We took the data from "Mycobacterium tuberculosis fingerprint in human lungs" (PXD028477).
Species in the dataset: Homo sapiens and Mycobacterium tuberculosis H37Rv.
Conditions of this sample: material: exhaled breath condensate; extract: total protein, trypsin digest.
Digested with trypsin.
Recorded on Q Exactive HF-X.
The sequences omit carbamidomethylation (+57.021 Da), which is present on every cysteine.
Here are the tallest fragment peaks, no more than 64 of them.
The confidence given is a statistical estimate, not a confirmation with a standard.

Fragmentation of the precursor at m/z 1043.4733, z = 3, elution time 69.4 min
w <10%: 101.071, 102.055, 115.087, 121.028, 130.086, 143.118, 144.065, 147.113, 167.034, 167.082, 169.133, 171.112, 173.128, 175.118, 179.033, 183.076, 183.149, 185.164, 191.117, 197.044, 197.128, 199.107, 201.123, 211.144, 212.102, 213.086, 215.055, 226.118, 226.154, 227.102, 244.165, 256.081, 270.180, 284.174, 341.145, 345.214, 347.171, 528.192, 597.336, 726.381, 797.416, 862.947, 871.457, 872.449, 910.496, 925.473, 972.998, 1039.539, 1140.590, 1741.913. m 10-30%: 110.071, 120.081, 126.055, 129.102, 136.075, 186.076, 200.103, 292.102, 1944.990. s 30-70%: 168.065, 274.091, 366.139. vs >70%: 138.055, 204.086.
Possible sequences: {"GLGFN[Glycan:HexNAc3Hex3NeuAc1]LTELAEAEIHK": "highly likely"}
PTMs: an N-glycan of composition HexNAc3Hex3NeuAc1 on N5
Precursor error: +0.5 ppm
Explained intensity: 74%
Cleavages seen: 9 of 15
Source protein: Alpha-1-antiproteinase (SERPINA1, P34955)
Taxon: Bos taurus
Annotation: 147.113 [y1+] | 284.174 [y2+] | 597.336 [y5+] | 726.381 [y6+] | 797.416 [y7+] | 910.496 [y8+] | 1039.539 [y9+] | 1140.590 [y10+] | 171.112 [b2+] | 129.102 [y1-H2O+] | 130.086 [y1-NH3+] | 143.118 [a2+] | 138.055 [oxonium HexNAc fragment] | 144.065 [oxonium HexNAc fragment] | 168.065 [oxonium HexNAc-2H2O] | 186.076 [oxonium HexNAc-H2O] | 204.086 [oxonium HexNAc] | 274.091 [oxonium NeuAc-H2O] | 292.102 [oxonium NeuAc] | 366.139 [oxonium HexHexNAc] | 528.192 [oxonium Hex2HexNAc] | 871.457 [Y0++] | 972.998 [Y1++] | 1741.913 [Y0+] | 1944.990 [Y1+] | 102.055 [imm. E] | 110.071 [imm. H] | 120.081 [imm. F]